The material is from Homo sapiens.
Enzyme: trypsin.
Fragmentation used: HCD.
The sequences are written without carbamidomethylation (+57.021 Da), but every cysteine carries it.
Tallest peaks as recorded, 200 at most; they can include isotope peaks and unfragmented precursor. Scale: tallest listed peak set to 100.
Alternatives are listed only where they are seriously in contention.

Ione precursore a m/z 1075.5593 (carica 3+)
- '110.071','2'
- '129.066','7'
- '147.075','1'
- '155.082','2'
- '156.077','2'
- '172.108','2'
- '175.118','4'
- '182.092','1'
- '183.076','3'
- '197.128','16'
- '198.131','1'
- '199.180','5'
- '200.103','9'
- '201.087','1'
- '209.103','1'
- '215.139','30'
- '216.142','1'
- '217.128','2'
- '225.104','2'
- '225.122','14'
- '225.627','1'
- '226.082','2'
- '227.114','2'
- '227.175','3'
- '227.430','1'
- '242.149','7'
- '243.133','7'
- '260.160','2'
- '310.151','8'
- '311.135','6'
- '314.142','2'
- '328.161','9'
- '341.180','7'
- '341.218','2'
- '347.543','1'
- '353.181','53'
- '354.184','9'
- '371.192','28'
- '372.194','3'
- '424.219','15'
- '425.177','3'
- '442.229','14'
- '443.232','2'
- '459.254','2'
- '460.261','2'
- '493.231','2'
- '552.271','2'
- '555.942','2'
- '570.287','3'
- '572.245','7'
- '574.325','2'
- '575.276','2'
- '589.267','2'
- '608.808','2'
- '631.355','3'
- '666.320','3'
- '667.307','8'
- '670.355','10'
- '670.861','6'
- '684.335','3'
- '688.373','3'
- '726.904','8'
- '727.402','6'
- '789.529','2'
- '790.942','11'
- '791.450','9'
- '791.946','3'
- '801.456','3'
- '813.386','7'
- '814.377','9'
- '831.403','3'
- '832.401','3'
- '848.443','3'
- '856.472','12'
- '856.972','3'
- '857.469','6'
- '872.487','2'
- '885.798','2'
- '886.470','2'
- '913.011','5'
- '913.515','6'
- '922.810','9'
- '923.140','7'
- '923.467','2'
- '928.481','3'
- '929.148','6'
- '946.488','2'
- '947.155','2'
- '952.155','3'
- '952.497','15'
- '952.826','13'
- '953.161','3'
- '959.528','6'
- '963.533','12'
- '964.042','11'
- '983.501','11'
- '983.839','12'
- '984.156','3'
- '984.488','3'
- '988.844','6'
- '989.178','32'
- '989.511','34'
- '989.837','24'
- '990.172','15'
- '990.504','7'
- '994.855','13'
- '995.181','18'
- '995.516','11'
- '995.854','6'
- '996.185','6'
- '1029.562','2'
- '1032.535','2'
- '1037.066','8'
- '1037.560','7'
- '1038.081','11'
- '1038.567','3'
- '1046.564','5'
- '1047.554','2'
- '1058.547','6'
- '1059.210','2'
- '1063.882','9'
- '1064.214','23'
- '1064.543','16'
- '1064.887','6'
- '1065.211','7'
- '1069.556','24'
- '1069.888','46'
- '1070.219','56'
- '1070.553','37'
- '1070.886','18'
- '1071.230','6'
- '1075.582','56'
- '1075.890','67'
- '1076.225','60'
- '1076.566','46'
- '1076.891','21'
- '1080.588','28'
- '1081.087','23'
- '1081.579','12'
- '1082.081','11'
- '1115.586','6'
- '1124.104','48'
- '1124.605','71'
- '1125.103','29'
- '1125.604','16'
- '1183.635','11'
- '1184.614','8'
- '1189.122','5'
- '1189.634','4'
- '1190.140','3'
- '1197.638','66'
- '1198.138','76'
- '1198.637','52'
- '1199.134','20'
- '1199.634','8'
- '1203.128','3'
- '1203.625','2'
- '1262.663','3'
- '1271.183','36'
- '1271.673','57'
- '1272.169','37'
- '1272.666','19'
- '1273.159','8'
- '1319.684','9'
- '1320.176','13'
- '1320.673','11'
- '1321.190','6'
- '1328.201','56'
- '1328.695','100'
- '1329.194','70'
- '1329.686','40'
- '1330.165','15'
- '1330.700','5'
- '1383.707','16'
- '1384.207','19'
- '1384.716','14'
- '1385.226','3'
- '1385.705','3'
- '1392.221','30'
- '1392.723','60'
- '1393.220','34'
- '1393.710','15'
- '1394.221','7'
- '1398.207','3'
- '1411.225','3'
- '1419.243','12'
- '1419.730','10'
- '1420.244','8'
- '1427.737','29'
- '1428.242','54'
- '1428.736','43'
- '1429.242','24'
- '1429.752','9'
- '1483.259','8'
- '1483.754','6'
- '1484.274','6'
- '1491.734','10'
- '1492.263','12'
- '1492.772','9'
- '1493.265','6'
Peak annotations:
1328.695  y25²⁺ iso1
1198.138  y23²⁺ iso1
1124.605  y22²⁺ iso1
1329.194  y25²⁺ iso2
1197.638  y23²⁺
1392.723  y26²⁺ iso1
1328.201  y25²⁺
1070.219  precursor-H2O³⁺ iso2
1428.242  y27²⁺ iso1
353.181  b3-H2O
1198.637  y23²⁺ iso2
1124.104  y22²⁺
1069.888  precursor-H2O³⁺ iso1
1428.736  y27²⁺ iso2
1329.686  y25²⁺ iso3
1070.553  precursor-H2O³⁺ iso3
1271.183  y24²⁺
1393.220  y26²⁺ iso2
215.139  a2
1392.221  y26²⁺
1125.103  y22²⁺ iso2
1427.737  y27²⁺
1080.588  y21²⁺
371.192  b3
1429.242  y27²⁺ iso3
1069.556  precursor-H2O³⁺
1081.087  y21²⁺ iso1
1199.134  y23²⁺ iso3
1384.207  y26-NH3²⁺ iso1
995.181  y28³⁺ iso1
1125.604  y22²⁺ iso3
1383.707  y26-NH3²⁺
424.219  b4-H2O
225.122  b2-H2O
1384.716  y26-NH3²⁺ iso2
442.229  b4
1320.176  y25-NH3²⁺ iso1
994.855  y28³⁺
856.472  y17²⁺
1419.243  y27-NH3²⁺
963.533  y19²⁺
964.042  y19²⁺ iso1
995.516  y28³⁺ iso2
1320.673  y25-NH3²⁺ iso2
790.942  y16²⁺
1183.635  y13
670.355  y14²⁺
200.103  int. QA
1319.684  y25-NH3²⁺
814.377  b7-NH3
354.184  b3-H2O iso1
328.161  int. QAQ
791.450  y16²⁺ iso1
667.307  b6-NH3
1037.066  y20²⁺
1483.259  y28-NH3²⁺
726.904  y15²⁺
1037.560  y20²⁺ iso1
242.149  int. IQ
813.386  b7-H2O
129.066  int. GA
243.133  b2
727.402  y15²⁺ iso1
995.854  y28³⁺ iso3
1483.754  y28-NH3²⁺ iso1
1115.586  y22-NH3²⁺
959.528  y11
670.861  y14²⁺ iso1
913.515  y18²⁺ iso1
913.011  y18²⁺
1189.122  y23-NH3²⁺
1046.564  y12
175.118  y1
1189.634  y23-NH3²⁺ iso1
631.355  y7
1190.140  y23-NH3²⁺ iso2
570.287  b5
372.194  b3 iso1
684.335  b6
688.373  y8
1385.226  y26-NH3²⁺ iso3
1262.663  y24-NH3²⁺
791.946  y16²⁺ iso2
856.972  y17²⁺ iso1
832.401  b7 iso1
666.320  b6-H2O
831.403  b7
801.456  y9
872.487  y10
574.325  y6
443.232  b4 iso1
110.071  Imm-H
552.271  b5-H2O
172.108  int. QA-CO
216.142  a2 iso1
Top hit: EIQAQNFFSSFTLMKLRHSSALGGASLGAR
Confidence in the match: 99%
Mods: none
Elemental formula: C142H226N42O42S
Calculated monoisotopic mass: 3223.6561 Da
Mass error: +0.0 ppm
Share of listed intensity explained: 64%
Bonds covered: 24 of 29
Protein: N-acetyl-D-glucosamine kinase (NAGK, Q9UJ70)
Position in protein: 292-321
Organism: Homo sapiens
Measured neutral mass: 3223.656 Da
Order not fixed by the main ion series: E1-I2, A25-A29